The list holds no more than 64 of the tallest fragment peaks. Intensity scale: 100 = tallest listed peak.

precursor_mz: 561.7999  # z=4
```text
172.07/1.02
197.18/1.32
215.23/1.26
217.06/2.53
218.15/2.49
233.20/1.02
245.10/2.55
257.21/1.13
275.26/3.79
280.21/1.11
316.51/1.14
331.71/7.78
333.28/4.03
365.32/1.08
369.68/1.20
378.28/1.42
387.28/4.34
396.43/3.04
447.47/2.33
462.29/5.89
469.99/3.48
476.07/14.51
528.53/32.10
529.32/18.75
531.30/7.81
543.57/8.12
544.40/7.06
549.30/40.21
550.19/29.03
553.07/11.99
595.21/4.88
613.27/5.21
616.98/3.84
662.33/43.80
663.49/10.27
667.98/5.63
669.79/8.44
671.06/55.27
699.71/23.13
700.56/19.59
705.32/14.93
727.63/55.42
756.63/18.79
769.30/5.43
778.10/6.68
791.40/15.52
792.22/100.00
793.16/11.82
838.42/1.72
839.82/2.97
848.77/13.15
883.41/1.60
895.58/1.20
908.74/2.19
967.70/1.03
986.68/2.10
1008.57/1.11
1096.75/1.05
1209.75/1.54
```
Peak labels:
m/z 333.28: y3+ +DAK
m/z 462.29: y4+ +E
m/z 549.30: y5+ +S
m/z 275.26: y5++
m/z 662.33: y6+ +I
m/z 331.71: y6++
m/z 791.40: y7+ +E
m/z 396.43: y7++
m/z 705.32: y18+++
m/z 245.10: b2+ +MI
m/z 671.06: b11++
m/z 727.63: b12++ +I
m/z 792.22: b13++ +E
m/z 528.53: b13+++
m/z 848.77: b14++ +I
m/z 595.21: b15+++ +S
m/z 531.30: y5-H2O+
m/z 217.06: a2+
m/z 663.49: y6+ 13C
Rank 1: MIEIEKPRIETIEISEDAK (very high, 99%)
Modifications: none
Protein match: DNA-directed RNA polymerase subunit alpha (rpoA, A6QJ66)
Species: Staphylococcus aureus
Order taken from the database: E3-T11, D17-K19

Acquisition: Sampled organism(s): Staphylococcus aureus subsp. aureus str. Newman. Sample details: strain: Newman; material: cells; medium: chemically defined medium without methionine; treatment: methionine addition after methionine deprivation; dose: 10 mM methionine. enzyme=trypsin. Fragments were measured at unit resolution, so match them within 0.5 m/z.